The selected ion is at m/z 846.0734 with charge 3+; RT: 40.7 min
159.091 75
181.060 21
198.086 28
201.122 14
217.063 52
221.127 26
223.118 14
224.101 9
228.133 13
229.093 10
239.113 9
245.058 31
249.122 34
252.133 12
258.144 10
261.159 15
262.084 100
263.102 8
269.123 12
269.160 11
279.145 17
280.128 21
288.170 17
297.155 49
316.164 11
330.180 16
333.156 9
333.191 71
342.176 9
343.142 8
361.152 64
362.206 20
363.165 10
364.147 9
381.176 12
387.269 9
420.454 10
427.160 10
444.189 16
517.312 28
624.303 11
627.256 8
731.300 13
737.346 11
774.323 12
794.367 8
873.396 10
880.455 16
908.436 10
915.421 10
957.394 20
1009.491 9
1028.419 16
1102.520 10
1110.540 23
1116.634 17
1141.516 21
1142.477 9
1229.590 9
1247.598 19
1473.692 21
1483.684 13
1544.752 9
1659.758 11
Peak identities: y2 +WK 333.191, y4 +AL 517.312, y7 +TFD 880.455, y8 +E 1009.491, y9 +T 1110.540, y10 +H 1247.598, y10^2 624.303, y12 +PE 1473.692, y12^2 737.346, y13^2 +N 794.367, b2 +M[Oxidation]N 262.084, b3 +V 361.152, b19^2 1102.520, y2-NH3 316.164, y10-H2O 1229.590, b2-CH4SO 198.086, b2-NH3 245.058, b3-CH4SO 297.155, b3-H2O 343.142, b4-H2O 444.189, a3 333.156, VT internal 201.122, TF-CO internal 221.127, LN internal 228.133, NN internal 229.093, HT internal 239.113, TF internal 249.122, FL internal 261.159, FD internal 263.102, LNN internal 342.176, TFL internal 362.206, TFD internal 364.147, W immonium 159.091
Proposed peptide: M[Oxidation]NVTFLLNNPEHTETFDALWK (0.99)
Mods: oxidation on M1
Molecular formula: C115H170N28O35S
Share of listed intensity explained: 64%
Cleavages seen: 10 of 20
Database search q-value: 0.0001
Source protein: Phosphoserine aminotransferase (serC, A5FH28)
Taxon: Flavobacterium johnsoniae

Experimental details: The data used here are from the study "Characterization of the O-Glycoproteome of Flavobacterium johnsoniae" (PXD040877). The biological material was derived from Flavobacterium johnsoniae UW101. Conditions of this sample: strain: UW101; material: soluble fraction; extract: SDS-PAGE gel bands, trypsin digest. Proteins were digested with trypsin. Run on Orbitrap Fusion Lumos.